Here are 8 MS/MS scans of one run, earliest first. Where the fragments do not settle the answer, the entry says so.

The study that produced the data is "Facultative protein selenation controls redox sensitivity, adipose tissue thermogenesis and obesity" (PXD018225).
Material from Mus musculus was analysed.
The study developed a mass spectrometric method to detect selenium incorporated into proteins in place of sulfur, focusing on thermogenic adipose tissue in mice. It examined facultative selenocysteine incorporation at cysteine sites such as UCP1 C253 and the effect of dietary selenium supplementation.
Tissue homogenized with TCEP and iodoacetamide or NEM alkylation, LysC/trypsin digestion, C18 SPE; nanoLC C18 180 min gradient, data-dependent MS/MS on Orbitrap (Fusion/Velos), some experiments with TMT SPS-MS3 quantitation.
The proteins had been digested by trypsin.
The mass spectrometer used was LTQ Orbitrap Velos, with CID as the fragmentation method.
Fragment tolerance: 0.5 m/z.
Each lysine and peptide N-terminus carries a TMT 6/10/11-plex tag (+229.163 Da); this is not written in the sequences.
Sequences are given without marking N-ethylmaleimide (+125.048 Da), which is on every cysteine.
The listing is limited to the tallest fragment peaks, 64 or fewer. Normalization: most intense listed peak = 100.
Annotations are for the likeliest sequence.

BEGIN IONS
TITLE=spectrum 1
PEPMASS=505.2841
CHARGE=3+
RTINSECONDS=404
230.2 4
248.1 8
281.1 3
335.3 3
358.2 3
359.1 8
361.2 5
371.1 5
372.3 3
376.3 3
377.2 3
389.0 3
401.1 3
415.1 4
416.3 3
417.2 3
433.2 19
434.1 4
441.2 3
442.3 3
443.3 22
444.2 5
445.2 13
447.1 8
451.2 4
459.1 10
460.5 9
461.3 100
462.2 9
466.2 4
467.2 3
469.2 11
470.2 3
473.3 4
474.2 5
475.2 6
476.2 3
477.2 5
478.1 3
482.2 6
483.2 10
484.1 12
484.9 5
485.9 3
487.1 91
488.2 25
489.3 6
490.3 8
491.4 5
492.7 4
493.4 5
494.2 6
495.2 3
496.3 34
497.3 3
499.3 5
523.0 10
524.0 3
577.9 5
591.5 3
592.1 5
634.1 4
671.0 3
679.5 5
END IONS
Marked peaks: no ion series assigned
Plausible peptides: unknown

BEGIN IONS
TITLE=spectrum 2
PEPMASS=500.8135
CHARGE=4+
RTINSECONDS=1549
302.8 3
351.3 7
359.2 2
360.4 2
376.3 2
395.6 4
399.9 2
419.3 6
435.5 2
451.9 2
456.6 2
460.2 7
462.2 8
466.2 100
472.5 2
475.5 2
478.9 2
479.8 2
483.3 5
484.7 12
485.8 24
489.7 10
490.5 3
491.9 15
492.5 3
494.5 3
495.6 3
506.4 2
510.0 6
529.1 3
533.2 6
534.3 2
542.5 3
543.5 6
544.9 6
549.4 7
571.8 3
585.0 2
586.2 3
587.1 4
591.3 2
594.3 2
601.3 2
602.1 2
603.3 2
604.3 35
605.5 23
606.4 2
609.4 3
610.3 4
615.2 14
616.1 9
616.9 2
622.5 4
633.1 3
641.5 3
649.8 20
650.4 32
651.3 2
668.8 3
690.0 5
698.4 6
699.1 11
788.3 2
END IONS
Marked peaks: no ion series assigned
Plausible peptides: none found

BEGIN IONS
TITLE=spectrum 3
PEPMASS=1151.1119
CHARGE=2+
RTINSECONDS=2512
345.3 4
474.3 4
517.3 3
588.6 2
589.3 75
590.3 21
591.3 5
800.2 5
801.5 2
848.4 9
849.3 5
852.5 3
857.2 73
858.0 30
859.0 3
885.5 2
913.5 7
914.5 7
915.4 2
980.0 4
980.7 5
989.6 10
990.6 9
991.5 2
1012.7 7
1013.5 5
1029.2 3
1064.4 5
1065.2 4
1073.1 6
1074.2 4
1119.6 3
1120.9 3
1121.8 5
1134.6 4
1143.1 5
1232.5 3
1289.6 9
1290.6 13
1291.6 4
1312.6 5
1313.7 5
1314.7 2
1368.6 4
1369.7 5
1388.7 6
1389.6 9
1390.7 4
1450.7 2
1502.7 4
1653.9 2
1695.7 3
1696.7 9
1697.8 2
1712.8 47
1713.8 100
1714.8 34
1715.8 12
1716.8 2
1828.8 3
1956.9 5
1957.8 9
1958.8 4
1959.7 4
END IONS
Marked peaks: no ion series assigned
Plausible peptides: unassigned

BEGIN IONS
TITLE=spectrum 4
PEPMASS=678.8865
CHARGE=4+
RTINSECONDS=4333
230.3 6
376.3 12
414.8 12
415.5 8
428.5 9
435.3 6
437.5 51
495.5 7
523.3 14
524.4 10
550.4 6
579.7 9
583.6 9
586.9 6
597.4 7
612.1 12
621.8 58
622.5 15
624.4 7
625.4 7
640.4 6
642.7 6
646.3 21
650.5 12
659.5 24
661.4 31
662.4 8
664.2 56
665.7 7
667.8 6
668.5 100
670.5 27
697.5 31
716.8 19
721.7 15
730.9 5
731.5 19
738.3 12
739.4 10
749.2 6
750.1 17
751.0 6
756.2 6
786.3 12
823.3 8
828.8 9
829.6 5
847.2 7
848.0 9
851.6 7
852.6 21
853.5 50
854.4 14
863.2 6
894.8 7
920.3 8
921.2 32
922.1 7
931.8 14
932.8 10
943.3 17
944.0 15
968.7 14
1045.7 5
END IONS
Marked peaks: no ion series assigned
Plausible peptides: no reliable match

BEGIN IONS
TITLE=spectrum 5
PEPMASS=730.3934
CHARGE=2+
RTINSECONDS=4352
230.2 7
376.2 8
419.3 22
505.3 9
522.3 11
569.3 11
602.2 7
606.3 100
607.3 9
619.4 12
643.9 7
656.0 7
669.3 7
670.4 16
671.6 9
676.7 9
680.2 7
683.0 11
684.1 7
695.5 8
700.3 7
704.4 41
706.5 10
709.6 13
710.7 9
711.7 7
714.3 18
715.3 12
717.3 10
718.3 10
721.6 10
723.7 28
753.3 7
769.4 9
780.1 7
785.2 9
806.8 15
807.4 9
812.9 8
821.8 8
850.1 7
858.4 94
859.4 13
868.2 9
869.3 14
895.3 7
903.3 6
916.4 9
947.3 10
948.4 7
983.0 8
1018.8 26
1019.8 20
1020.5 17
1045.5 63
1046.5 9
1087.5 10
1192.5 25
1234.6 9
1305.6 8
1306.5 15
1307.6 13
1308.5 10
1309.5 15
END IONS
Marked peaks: no ion series assigned
Plausible peptides: unknown

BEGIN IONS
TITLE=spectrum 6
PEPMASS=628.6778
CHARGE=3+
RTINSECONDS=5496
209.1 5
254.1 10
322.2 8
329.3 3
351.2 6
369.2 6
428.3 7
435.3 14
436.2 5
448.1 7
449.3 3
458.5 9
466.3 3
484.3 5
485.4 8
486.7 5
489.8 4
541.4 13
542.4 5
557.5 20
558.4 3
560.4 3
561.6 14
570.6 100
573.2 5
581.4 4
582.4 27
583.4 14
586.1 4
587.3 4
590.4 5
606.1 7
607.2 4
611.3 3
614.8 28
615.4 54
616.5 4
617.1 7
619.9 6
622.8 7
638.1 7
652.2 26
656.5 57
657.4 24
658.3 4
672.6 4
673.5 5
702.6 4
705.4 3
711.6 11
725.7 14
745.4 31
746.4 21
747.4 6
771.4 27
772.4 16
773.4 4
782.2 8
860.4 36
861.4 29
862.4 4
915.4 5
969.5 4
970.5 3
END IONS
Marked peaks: no ion series assigned
Plausible peptides: not identified

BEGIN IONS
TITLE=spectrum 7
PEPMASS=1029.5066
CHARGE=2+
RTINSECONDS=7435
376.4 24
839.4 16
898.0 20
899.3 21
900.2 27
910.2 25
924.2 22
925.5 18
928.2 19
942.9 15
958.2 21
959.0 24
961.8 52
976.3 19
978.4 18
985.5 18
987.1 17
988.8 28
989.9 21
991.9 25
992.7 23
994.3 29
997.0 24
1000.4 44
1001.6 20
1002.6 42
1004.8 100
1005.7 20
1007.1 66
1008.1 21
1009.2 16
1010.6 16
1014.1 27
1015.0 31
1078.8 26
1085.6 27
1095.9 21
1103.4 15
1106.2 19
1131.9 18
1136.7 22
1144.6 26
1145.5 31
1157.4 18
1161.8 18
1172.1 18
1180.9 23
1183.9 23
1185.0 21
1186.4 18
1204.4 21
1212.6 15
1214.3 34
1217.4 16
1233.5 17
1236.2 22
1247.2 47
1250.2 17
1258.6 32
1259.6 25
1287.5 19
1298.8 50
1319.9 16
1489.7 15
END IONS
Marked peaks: 376.4 y1
Plausible peptides:
1. NPSMESEHDSQGPGK (prob. 0.25)

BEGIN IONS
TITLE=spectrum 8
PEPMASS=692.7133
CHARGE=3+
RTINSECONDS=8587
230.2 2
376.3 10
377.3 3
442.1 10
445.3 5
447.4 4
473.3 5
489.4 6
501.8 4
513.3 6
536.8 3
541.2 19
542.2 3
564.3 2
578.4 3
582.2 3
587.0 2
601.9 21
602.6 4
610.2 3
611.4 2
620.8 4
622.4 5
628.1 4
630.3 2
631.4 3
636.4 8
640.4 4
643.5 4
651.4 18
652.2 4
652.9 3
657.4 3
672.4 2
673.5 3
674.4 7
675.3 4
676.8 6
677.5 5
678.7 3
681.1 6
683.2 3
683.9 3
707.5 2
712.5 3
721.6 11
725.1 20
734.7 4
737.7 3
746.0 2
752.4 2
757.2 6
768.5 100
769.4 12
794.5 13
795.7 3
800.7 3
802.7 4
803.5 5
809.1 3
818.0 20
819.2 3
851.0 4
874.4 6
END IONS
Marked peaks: 376.3 y1, 794.5 y10++, 601.9 b3 or y3, 377.3 y1 M+1
Plausible peptides:
1. EENNNKSAEEPK (prob. 0.70)